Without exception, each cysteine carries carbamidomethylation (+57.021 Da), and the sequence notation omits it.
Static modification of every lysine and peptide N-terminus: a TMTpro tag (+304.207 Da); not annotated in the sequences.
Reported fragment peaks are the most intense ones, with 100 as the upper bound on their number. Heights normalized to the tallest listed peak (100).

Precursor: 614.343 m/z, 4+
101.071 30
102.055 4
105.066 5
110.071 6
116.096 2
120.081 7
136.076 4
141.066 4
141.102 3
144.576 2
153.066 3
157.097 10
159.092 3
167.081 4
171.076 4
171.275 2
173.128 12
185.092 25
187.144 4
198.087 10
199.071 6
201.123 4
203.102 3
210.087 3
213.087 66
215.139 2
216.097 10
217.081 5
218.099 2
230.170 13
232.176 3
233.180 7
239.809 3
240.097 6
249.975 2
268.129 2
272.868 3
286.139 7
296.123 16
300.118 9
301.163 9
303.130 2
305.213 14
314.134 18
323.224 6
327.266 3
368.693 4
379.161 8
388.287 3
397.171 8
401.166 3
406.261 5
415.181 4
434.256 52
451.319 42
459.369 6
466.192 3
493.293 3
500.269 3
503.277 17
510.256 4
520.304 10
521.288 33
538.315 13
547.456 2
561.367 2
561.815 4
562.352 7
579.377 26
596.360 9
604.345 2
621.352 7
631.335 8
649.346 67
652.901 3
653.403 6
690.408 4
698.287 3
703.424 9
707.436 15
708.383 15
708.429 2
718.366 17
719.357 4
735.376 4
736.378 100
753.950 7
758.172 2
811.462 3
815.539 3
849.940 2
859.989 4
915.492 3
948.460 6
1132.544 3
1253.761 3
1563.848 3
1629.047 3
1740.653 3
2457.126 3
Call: ESQSPDTTIQRTVQQK [0.99]
Calculated mass: 2453.3371 Da
Source protein: Transportin-1 (TNPO1, Q92973)
Protein positions: 29-44
Species: Homo sapiens
Peak identities:
ion	m/z
immonium Q	101.071
immonium E	102.055
int(SP-CO)	157.097
int(SP-H2O)	167.081
int(TV-CO)	173.128
int(SP)	185.092
int(TI-CO)	187.144
int(SQ-H2O)	198.087
int(DT-H2O)	199.071
int(TV)	201.123
int(TT)	203.102
int(PD)	213.087
int(TI)	215.139
int(SQ)	216.097
int(DT)	217.081
int(PDT-H2O)	296.123
int(SPD)	300.118
int(SQS)	303.130
tag ion	305.213
int(PDT)	314.134
int(SPDT)	401.166
a1	406.261
int(PDTT)	415.181
b1	434.256
y1	451.319
a2	493.293
b2-H2O	503.277
b2	521.288
y2-H2O	561.367
y2-NH3	562.352
y2	579.377
y7²⁺	596.360
a3	621.352
b3-H2O	631.335
b3	649.346
y8²⁺	652.901
y3-NH3	690.408
y9²⁺	703.424
y3	707.436
a4	708.383
b4-H2O	718.366
b4-NH3	719.357
b4	736.378
y10²⁺	753.950
y11²⁺	811.462
y12²⁺	859.989
b6	948.460
b8-H2O	1132.544

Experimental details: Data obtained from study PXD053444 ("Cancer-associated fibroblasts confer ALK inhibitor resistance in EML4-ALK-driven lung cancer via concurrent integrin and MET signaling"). Material from Homo sapiens was analysed. Proteolytic enzyme: trypsin. How were the spectra acquired? On Q Exactive, using HCD.